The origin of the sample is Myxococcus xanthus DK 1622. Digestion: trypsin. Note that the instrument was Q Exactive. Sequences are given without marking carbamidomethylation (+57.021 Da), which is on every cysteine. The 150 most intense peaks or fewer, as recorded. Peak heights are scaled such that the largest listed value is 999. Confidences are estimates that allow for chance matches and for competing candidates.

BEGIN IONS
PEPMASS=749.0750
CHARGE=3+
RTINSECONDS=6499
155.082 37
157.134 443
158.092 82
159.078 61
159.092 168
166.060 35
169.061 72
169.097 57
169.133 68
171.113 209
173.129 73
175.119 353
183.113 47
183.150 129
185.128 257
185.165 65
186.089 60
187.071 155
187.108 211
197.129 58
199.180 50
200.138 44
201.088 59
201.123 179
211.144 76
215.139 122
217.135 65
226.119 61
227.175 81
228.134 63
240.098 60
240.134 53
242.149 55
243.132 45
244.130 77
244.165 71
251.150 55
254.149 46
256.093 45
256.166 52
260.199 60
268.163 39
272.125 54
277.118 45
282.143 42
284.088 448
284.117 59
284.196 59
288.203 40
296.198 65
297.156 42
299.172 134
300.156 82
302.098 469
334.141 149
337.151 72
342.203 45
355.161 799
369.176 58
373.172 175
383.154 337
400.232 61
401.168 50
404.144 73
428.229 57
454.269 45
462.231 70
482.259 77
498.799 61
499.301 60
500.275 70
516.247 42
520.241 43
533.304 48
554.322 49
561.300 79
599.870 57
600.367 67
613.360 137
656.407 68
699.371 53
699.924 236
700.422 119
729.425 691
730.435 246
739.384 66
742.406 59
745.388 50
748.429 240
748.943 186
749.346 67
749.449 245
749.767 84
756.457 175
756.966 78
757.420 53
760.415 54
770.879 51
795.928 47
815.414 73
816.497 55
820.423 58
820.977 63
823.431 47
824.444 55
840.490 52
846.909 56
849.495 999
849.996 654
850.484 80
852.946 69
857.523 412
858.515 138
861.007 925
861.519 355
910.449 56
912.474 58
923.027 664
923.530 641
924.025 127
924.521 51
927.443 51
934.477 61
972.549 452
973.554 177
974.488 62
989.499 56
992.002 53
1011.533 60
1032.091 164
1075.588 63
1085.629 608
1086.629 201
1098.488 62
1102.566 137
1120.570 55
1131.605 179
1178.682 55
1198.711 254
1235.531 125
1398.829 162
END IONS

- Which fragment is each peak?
  y16²⁺ 849.495, y7 729.425, y17²⁺ 923.027, y16²⁺ iso1 849.996, y17²⁺ iso1 923.530, y10 1085.629, b3 302.098, y9 972.549, b3-H2O 284.088, y8 857.523, y1 175.119, b4-H2O 383.154, y11 1198.711, y13²⁺ 699.924, int VS 187.108, y10 iso1 1086.629, int IS 201.123, y9 iso1 973.554, a4 373.172, y14²⁺ 756.457, y13 1398.829, b2 187.071, int FGE 334.141, y17²⁺ iso2 924.025, int EI-CO 215.139, y13²⁺ iso1 700.422, y1-NH3 158.092, int GEI 300.156, int LL 227.175, int DK 244.130, int IS-CO 173.129, b2-H2O 169.061, int PV-CO 169.133, y12²⁺ 656.407, y11²⁺ iso1 600.367, y15²⁺ 820.977, a2 159.078, int PV 197.129, y11²⁺ 599.870, int VS-H2O 169.097, int GDV 272.125, y8-NH3 840.490, y17²⁺ iso3 924.521, b4 401.168, int LL-CO 199.180, y5 533.304, int IS-H2O 183.113, int LDKP 454.269, int LLD 342.203, int EI 243.132, int GEI-H2O 282.143

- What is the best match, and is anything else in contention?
  EGDVFGEISLLLDKPVSATVR
Confidence: 99%

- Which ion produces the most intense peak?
  The ion observed at m/z 849.495 is y16²⁺. It represents the last 16 residues (GEISLLLDKPVSATVR), charge 2+.